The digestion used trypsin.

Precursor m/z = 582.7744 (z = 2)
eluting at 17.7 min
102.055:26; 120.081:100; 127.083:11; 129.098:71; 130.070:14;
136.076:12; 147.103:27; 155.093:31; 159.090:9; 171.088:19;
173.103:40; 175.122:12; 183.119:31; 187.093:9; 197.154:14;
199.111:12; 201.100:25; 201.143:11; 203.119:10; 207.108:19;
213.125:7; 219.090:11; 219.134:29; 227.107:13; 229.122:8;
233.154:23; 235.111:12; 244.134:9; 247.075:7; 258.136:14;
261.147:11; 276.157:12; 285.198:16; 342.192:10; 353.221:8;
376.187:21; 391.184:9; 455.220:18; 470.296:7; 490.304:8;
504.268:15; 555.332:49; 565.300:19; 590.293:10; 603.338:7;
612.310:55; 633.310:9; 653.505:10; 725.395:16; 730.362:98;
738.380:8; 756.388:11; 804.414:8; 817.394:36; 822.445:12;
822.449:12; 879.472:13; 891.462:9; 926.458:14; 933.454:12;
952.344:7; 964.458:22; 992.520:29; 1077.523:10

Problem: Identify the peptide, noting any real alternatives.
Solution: EAFSPELDEK (almost certain, 99%)

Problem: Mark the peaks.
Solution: 102.055 is a1; 120.081 is immonium F; 276.157 is y2; 391.184 is y3; 504.268 is y4; 633.310 is y5; 730.362 is y6; 817.394 is y7; 964.458 is y8

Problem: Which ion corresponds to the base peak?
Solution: You are looking at immonium F at m/z 120.081, which corresponds to the immonium ion of phenylalanine.

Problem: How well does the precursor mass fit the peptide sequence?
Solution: The deviation from the calculated m/z of 582.7746 is -0.3 ppm.